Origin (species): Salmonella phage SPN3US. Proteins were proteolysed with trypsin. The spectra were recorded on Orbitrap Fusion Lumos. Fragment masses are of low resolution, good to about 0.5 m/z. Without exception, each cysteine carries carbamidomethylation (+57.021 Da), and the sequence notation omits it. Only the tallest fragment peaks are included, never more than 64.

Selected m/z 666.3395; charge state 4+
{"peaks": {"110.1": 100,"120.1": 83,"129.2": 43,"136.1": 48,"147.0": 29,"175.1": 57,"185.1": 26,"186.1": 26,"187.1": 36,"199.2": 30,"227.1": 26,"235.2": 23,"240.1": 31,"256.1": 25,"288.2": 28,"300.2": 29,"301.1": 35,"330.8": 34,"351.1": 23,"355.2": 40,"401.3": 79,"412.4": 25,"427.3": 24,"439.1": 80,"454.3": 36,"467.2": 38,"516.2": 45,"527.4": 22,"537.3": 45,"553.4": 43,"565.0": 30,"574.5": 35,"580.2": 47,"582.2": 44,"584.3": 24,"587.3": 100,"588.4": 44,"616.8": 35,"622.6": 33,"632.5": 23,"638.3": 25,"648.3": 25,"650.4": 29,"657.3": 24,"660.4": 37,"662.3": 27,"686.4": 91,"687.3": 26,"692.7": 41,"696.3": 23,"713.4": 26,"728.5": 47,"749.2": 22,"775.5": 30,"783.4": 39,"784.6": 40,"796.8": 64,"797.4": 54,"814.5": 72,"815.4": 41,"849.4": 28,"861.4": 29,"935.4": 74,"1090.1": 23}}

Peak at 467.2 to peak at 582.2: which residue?
Gap 115.0: aspartate (D), residue mass 115.0.

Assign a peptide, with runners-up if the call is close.
#1 [Gln->pyro-Glu]-QAFHDASFMLRPAHQQQVADILR (confident, 99%)

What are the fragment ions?
110.1 → imm(H)
120.1 → imm(F)
175.1 → y_1+
288.2 → y_2+
401.3 → y_3+
467.2 → b_4+
516.2 → y_4+
574.5 → b_15+++
582.2 → b_5+
587.3 → y_5+
588.4 → y_5+ isotope
686.4 → y_6+
687.3 → y_6+ isotope
692.7 → b_12++ or b_18+++
728.5 → b_13++
796.8 → b_14++
814.5 → y_7+
815.4 → y_7+ isotope